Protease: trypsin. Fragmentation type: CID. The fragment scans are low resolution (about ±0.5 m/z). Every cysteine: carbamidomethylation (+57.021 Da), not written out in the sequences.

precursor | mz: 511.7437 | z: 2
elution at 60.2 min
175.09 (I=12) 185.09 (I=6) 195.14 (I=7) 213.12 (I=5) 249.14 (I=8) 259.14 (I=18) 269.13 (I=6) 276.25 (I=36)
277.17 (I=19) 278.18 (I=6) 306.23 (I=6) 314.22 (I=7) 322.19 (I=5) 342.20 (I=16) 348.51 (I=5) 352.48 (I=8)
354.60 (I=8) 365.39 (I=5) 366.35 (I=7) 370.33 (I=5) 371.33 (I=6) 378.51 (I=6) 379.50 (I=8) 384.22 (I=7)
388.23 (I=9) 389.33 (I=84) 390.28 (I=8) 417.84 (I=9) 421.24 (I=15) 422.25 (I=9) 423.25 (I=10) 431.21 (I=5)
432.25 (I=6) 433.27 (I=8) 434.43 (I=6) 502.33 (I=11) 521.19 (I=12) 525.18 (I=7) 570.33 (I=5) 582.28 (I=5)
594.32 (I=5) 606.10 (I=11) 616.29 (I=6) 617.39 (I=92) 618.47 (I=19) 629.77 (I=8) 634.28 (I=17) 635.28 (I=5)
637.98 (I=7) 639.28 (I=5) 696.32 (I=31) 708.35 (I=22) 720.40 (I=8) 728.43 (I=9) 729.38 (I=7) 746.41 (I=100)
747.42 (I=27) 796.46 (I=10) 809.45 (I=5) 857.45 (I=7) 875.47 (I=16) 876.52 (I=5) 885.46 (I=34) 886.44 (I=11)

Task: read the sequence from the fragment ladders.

In neutral form, the 2+ precursor at m/z 511.7437 has a mass of 1021.473 Da.

Starting from water plus a proton (19.018), the y series reads from the C-terminus:
y1 175.09: +156.07 = R
y2 276.25: +101.16 = T
y3 389.33: +113.08 = L/I
y4 502.33: +113.00 = L/I
y5 617.39: +115.06 = D
y6 746.41: +129.02 = E
y7 875.47: +129.06 = E
From the final y ion to the whole peptide (MH+): 147.01 = maybe F, or M(+15.99)

Starting from a proton (1.007), the b series reads from the N-terminus:
b2 277.17: +276.16 = maybe E + F, or E + M(+15.99), or L/I + Y; order not shown
b4 521.19: +244.02 = maybe D + E, or F + P, or L/I + M, or M(+15.99) + P; order not shown
b5 634.28: +113.09 = L/I
Difference between MH+ less water and the last b ion: 370.19 = unidentified residues

Putting the steps together: <147.01>EEDLLTR. This is not a full sequence. Mass does not tell L from I, so L stands for either.

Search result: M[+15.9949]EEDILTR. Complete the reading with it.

M[+15.9949] accounts for the 147.01 gap (calc. 147.035).
Calculated mass 1021.475 Da; observed 1021.473 Da.

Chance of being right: 99%
Fragment matches: 746.41 = y6; 617.39 = y5; 389.33 = y3; 276.25 = y2; 277.17 = b2; 618.47 = y5 iso1; 259.14 = b2-H2O or y2-NH3; 634.28 = b5; 875.47 = y7; 175.09 = y1; 521.19 = b4; 502.33 = y4; 728.43 = y6-H2O; 388.23 = b3-H2O; 390.28 = y3 iso1; 249.14 = a2; 857.45 = y7-H2O; 371.33 = y3-H2O; 616.29 = b5-H2O; 635.28 = b5 iso1; 876.52 = y7 iso1